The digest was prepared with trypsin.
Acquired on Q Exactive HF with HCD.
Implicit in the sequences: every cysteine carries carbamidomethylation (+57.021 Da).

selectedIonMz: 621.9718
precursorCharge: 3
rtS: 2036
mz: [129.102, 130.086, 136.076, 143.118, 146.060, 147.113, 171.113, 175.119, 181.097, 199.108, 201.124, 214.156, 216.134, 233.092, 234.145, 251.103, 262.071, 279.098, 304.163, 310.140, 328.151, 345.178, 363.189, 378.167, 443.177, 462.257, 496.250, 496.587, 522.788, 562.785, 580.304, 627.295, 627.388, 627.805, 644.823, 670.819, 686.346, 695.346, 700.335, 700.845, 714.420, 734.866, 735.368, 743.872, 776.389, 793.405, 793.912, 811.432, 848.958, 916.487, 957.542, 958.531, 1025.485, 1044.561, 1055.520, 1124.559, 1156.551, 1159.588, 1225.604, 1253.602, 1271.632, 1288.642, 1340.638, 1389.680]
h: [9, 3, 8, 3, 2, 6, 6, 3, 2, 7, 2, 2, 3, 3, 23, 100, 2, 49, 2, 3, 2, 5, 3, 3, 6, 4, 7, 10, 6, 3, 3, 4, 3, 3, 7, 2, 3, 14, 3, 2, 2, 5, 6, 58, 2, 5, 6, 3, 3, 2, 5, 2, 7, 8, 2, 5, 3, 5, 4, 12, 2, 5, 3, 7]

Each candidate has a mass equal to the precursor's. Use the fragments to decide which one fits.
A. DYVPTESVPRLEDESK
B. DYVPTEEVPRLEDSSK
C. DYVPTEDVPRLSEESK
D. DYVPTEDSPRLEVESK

Option D: DYVPTEDSPRLEVESK. b and y ion matches: 13 for A, 12 for B, 15 for C and 17 for D.

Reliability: 99%
Annotation: y(1)-H2O+ = 129.102, y(1)-NH3+ = 130.086, imm(Y) = 136.076, y(1)+ = 147.113, PT-CO internal = 171.113, PT-H2O internal = 181.097, PT internal = 199.108, y(2)-H2O+ = 216.134, y(2)+ = 234.145, a(2)+ = 251.103, b(2)+ = 279.098, PTE-H2O internal = 310.140, PTE internal = 328.151, y(3)-H2O+ = 345.178, y(3)+ = 363.189, b(3)+ = 378.167, PTED internal = 443.177, y(4)+ = 462.257, y(13)+++ = 496.250, y(13)+++ isotope = 496.587, y(9)++ = 522.788, y(10)++ = 580.304, y(11)++ = 644.823, y(12)-H2O++ = 686.346, y(12)++ = 695.346, y(13)-H2O++ = 734.866, y(13)-NH3++ = 735.368, y(13)++ = 743.872, y(14)++ = 793.405, y(14)++ isotope = 793.912, y(8)+ = 957.542, y(9)+ = 1044.561, y(10)+ = 1159.588, y(11)-NH3+ = 1271.632, y(11)+ = 1288.642, y(12)+ = 1389.680